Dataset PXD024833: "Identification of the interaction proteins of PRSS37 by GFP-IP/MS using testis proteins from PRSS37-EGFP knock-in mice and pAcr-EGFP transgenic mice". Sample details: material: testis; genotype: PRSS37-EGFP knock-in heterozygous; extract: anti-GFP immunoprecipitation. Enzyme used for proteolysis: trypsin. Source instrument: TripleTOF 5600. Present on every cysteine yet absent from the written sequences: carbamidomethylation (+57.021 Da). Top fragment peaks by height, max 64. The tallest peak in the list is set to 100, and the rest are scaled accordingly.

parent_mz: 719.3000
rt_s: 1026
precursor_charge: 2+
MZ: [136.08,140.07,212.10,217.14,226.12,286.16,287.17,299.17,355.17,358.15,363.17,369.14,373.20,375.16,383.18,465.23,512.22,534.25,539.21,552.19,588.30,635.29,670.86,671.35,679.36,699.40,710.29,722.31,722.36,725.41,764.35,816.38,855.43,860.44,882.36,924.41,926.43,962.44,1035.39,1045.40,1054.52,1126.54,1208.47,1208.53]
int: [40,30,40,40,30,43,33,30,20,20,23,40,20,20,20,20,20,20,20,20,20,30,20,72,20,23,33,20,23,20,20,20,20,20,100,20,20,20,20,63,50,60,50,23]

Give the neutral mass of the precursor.
The value is 1436.585 Da, the product of (m/z − 1.00728) and 2.

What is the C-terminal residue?
Arginine, written R.

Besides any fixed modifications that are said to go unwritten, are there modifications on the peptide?
No modification to report.

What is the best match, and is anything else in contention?
QTYYCSTACQR
Probability: 99%

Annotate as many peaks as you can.
136.08 → imm(Y)
212.10 → b2-H2O
375.16 → b3-H2O
534.25 → y4
539.21 → b4-NH3
635.29 → y5
710.29 → parent-H2O 2+
882.36 → y7
1045.40 → y8
1208.47 → y9

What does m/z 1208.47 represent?
The ion y9 accounts for m/z 1208.47: the last 9 residues (YYCSTACQR), charge 1+.

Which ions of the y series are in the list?
y4, y5, y7, y8 and y9.

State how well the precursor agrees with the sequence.
Against the calculated m/z of 719.2979, the error is +2.9 ppm.